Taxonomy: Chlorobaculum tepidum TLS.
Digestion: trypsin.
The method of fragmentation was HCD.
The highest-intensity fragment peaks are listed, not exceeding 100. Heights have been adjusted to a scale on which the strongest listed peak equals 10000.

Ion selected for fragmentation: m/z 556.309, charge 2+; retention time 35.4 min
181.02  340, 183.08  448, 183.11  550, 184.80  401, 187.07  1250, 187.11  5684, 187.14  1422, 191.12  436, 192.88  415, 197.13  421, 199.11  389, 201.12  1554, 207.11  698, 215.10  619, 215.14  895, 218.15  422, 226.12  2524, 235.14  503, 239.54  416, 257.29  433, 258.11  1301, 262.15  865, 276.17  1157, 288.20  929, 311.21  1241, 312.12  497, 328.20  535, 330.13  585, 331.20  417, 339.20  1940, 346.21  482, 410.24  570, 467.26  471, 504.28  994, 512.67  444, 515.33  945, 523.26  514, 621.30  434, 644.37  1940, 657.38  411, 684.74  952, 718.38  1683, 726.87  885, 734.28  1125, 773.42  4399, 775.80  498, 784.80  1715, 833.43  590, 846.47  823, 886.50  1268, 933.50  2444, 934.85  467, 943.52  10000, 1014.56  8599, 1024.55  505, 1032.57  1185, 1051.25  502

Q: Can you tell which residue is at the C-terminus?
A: The residue is arginine (R).

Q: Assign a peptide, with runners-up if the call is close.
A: PAGLEEQVLR
ID confidence: 0.99

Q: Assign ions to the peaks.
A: 288.20 (y2); 515.33 (y4); 644.37 (y5); 773.42 (y6); 886.50 (y7); 943.52 (y8); 1014.56 (y9); 226.12 (b3); 339.20 (b4); 311.21 (a4); 258.11 (internal-EQ)